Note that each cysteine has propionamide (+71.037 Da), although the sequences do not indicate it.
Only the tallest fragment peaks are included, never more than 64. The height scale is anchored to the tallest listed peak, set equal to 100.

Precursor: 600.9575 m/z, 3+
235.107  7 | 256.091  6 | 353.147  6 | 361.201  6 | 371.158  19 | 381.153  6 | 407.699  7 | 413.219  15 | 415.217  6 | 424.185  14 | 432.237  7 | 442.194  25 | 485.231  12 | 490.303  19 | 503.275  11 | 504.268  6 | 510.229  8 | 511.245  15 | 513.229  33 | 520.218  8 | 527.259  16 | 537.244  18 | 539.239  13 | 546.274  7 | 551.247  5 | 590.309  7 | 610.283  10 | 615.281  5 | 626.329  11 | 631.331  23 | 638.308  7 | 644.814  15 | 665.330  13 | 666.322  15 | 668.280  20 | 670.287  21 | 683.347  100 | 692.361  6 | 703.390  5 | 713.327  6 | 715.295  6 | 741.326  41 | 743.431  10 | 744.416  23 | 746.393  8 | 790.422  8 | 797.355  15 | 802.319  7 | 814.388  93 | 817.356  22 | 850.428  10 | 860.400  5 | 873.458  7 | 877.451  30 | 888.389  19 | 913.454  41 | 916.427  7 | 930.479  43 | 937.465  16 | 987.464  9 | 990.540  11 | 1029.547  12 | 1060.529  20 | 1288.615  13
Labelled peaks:
413.22,y3+ +HEK
527.26,y4+ +N
626.33,y5+ +V
683.35,y6+ +G
814.39,y7+ +M
407.70,y7++
913.45,y8+ +V
1060.53,y9+ +F
1288.62,y11+ +PM
644.81,y11++
442.19,b5+
513.23,b6+ +A
610.28,b7+ +P
741.33,b8+ +M
888.39,b9+ +F
987.46,b10+ +V
510.23,y4-NH3+
665.33,y6-H2O+
666.32,y6-NH3+
797.36,y7-NH3+
424.19,b5-H2O+
713.33,a8+
860.40,a9+
371.16,int. PSAD
381.15,int. NHE
Hits:
1) APSADAPMFVMGVNHEK, probability 0.95
Mods: none
Elemental formula: C78H121N21O24S2
Mass error: +9.5 ppm
Backbone bonds with an ion: 10 of 16
Protein match: Glyceraldehyde-3-phosphate dehydrogenase (GAPDH, P04406)
Taxon: Homo sapiens
Measured neutral mass: 1799.851 Da
Peptide ends: one end was not made by the enzyme
Stretches of unproven order: A1-D5, H15-K17

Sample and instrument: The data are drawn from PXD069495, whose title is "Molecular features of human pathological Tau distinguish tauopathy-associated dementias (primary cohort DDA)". The material is from Homo sapiens. Sample conditions: material: cerebral cortex; clinical group: Alzheimer disease; extract: sarkosyl-insoluble fraction. enzyme=trypsin. Recorded on timsTOF Pro.